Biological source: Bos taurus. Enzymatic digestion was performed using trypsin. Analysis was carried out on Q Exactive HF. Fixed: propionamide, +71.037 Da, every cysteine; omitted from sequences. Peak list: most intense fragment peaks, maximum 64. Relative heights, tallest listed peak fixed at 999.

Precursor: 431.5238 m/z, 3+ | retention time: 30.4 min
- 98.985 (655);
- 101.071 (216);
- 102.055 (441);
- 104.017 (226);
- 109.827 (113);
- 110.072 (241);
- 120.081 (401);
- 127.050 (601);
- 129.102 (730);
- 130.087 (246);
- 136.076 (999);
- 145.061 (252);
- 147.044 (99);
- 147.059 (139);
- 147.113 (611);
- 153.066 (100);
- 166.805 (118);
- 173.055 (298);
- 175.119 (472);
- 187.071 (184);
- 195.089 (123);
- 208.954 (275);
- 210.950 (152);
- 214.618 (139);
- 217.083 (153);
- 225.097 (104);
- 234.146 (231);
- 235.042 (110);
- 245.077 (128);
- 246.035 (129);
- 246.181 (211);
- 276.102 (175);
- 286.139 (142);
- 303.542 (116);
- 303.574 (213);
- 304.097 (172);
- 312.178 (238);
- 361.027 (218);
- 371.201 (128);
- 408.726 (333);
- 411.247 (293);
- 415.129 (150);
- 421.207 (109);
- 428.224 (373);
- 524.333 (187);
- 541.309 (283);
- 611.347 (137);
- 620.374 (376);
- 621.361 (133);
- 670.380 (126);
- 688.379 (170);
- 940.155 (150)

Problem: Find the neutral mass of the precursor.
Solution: By the relation M = (m/z − 1.00728) × 3, M is 1291.550 Da.

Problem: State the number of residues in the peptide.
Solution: The peptide has 11 residues.

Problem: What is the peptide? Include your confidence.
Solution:
- GDECEFLGHSK: 0.99

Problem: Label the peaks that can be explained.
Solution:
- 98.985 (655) [none];
- 101.071 (216) [none];
- 102.055 (441) [imm. E];
- 104.017 (226) [none];
- 109.827 (113) [none];
- 110.072 (241) [imm. H];
- 120.081 (401) [imm. F];
- 127.050 (601) [none];
- 129.102 (730) [y1-H2O];
- 130.087 (246) [y1-NH3];
- 136.076 (999) [none];
- 145.061 (252) [a2];
- 147.044 (99) [none];
- 147.059 (139) [none];
- 147.113 (611) [y1];
- 153.066 (100) [none];
- 166.805 (118) [none];
- 173.055 (298) [b2];
- 175.119 (472) [none];
- 187.071 (184) [none];
- 195.089 (123) [none];
- 208.954 (275) [none];
- 210.950 (152) [none];
- 214.618 (139) [y4(2+)];
- 217.083 (153) [none];
- 225.097 (104) [none];
- 234.146 (231) [y2];
- 235.042 (110) [none];
- 245.077 (128) [none];
- 246.035 (129) [none];
- 246.181 (211) [none];
- 276.102 (175) [none];
- 286.139 (142) [none];
- 303.542 (116) [none];
- 303.574 (213) [none];
- 304.097 (172) [none];
- 312.178 (238) [none];
- 361.027 (218) [none];
- 371.201 (128) [y3];
- 408.726 (333) [none];
- 411.247 (293) [none];
- 415.129 (150) [none];
- 421.207 (109) [none];
- 428.224 (373) [y4];
- 524.333 (187) [none];
- 541.309 (283) [y5];
- 611.347 (137) [none];
- 620.374 (376) [none];
- 621.361 (133) [none];
- 670.380 (126) [none];
- 688.379 (170) [y6];
- 940.155 (150) [none]

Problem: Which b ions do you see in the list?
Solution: b2.

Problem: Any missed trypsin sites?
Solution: There are none.

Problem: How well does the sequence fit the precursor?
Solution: The calculated value is m/z 431.5240, and the resulting error is -0.6 ppm.